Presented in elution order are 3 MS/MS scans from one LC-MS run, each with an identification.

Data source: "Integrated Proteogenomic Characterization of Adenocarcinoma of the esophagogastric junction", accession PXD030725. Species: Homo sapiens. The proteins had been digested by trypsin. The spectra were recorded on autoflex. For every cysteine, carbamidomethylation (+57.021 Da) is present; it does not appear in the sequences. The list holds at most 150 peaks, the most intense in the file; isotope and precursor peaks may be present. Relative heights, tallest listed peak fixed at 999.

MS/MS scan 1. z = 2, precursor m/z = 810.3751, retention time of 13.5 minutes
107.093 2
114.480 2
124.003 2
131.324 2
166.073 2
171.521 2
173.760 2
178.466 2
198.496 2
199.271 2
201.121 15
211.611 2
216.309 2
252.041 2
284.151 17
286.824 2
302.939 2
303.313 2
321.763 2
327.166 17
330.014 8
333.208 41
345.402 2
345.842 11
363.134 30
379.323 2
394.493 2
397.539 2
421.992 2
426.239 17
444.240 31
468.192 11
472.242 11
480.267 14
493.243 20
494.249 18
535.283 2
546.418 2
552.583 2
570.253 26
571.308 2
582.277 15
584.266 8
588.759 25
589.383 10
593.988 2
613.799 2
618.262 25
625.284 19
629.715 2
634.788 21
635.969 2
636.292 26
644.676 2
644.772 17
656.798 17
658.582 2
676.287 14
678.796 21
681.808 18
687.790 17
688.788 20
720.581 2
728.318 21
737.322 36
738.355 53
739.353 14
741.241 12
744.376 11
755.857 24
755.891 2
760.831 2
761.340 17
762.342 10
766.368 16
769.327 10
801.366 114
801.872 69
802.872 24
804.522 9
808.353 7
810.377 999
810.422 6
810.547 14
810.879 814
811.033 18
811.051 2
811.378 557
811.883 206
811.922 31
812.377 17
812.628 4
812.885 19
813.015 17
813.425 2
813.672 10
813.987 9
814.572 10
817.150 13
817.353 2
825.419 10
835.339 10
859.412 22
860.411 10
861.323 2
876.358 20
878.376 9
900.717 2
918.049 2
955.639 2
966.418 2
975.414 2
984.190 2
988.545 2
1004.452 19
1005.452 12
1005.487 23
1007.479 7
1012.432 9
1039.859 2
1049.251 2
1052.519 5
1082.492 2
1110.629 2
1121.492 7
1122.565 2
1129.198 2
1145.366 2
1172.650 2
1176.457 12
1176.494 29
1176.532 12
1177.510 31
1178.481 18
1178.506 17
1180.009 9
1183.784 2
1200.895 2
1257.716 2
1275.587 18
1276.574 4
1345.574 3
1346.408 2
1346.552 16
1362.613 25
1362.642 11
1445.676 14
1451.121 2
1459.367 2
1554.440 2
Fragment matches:
p^2+ 810.377
p^2+ iso1 810.879
p^2+ iso2 811.378
p^2+ iso3 811.883
p-H2O^2+ 801.366
p-H2O^2+ iso1 801.872
y(13)^2+ 738.355
y(3) 333.208
b(14)^2+ 737.322
b(5) 444.240
y(10)^2+ 588.759
y(12) 1362.613
b(9) 859.412
b(13)-H2O^2+ 678.796
b(14)-H2O^2+ 728.318
y(7) 876.358
y(4) 493.243
y(8) 1004.452
y(12)^2+ 681.808
y(11) 1275.587
b(4)-H2O 327.166
b(5)-H2O 426.239
y(6) 761.340
b(13)^2+ 687.790
int(SL) 201.121
y(10) 1176.532
y(8) iso1 1005.452
b(8) 744.376
b(9) iso1 860.411
y(6) iso1 762.342
y(12)-NH3 1345.574
Best match: GSLSVGDKDHMCSVK [confident, 99%]
Error: -5.4 ppm; Taxon: Homo sapiens; Order not shown by the fragments: G1-S2, G6-D7, H10-M11

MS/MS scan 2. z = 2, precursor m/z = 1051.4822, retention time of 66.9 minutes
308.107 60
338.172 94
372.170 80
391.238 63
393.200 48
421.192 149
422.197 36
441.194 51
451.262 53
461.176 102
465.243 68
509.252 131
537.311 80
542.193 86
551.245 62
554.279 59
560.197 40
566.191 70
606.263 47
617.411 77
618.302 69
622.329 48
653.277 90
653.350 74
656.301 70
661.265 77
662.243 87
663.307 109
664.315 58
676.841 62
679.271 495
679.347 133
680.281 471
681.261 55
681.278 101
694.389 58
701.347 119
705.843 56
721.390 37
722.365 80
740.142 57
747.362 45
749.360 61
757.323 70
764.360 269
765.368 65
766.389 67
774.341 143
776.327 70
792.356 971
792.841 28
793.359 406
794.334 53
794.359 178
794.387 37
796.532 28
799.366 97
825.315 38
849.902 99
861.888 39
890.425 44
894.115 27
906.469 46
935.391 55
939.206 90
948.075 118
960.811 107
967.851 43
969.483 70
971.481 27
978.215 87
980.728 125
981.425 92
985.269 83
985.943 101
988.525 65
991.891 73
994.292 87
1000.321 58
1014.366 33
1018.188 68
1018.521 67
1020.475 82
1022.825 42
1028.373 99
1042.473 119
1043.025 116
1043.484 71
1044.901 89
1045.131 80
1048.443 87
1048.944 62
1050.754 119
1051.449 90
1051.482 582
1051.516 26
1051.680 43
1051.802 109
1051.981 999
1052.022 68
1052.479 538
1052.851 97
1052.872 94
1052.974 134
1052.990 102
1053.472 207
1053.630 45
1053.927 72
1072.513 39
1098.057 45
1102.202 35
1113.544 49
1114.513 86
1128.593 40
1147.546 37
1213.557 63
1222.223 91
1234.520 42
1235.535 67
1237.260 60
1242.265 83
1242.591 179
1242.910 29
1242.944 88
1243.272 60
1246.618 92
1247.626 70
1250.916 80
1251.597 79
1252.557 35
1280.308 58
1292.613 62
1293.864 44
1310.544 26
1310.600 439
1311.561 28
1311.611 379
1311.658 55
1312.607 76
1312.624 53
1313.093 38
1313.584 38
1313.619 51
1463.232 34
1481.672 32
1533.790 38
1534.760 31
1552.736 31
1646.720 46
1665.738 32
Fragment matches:
b(6) 792.356
p^2+ 1051.482
b(5) 679.271
y(11) 1310.600
b(6) iso1 793.359
y(11) iso1 1311.611
a(6) 764.360
b(6) iso2 794.359
b(3) 421.192
b(6)-H2O 774.341
y(4) 509.252
p-H2O^2+ 1042.473
b(5)-H2O 661.265
y(11) iso2 1312.607
y(8) 969.483
a(6) iso1 765.368
y(10) 1213.557
y(11)-H2O 1292.613
b(2) 308.107
y(11) iso2 1312.624
y(11) iso3 1313.619
a(3) 393.200
y(5) 622.329
b(10) 1234.520
y(6) 721.390
b(3) iso1 422.197
y(13) 1552.736
y(16)^2+ 971.481
Best match: CFIEEIPDETM[Oxidation]VIGNYR [confident, 99%]
Error: +0.1 ppm; Order not shown by the fragments: D8-E9, G14-R17

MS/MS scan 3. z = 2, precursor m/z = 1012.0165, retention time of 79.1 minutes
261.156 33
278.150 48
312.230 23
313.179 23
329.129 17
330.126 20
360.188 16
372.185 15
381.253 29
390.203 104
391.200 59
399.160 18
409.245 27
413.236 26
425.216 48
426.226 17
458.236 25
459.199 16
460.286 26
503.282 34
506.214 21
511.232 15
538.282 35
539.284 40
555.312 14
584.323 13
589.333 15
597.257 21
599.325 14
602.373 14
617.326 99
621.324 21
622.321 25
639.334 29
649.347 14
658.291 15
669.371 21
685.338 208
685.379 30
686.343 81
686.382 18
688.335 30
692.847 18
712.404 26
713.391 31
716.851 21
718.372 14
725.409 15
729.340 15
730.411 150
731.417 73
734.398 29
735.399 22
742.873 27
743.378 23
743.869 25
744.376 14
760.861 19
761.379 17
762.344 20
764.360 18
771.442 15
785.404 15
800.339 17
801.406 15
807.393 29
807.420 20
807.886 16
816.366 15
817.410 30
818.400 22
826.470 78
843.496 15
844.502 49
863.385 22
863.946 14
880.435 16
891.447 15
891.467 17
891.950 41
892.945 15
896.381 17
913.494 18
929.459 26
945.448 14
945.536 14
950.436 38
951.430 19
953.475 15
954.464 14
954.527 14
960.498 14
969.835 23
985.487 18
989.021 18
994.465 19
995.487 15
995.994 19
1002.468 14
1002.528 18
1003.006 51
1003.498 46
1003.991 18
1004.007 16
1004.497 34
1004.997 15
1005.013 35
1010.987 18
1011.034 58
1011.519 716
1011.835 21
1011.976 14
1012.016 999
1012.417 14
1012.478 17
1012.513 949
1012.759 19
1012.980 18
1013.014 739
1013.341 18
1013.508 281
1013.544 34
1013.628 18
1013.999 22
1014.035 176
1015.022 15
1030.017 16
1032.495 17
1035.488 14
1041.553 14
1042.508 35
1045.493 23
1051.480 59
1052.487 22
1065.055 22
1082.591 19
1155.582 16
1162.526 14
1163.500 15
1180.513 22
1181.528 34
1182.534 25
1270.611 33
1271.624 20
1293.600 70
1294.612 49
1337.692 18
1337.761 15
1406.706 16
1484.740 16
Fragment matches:
b(6) 730.411
b(3) 390.203
b(5) 617.326
b(7)-NH3 826.470
b(6) iso1 731.417
y(11) 1293.600
y(9) 1051.480
p-H2O^2+ 1003.006
y(11) iso1 1294.612
y(8) 950.436
b(4) 503.282
b(6)-NH3 713.391
y(14)^2+ 817.410
b(6)-H2O 712.404
y(7) 863.385
y(10) 1180.513
y(9) iso1 1052.487
y(6) 762.344
y(13)^2+ 760.861
y(12) 1406.706
y(5)-NH3 658.291
b(3)-H2O 372.185
a(5) 589.333
y(10)-NH3 1163.500
b(7) 843.496
b(8)-H2O 954.527
b(5)-H2O 599.325
y(10)-H2O 1162.526
Best match: EIFLNILETSTSSFEHR [confident, 99%]
Error: +6.2 ppm; Taxon: Homo sapiens; Order not shown by the fragments: E1-F3, S12-R17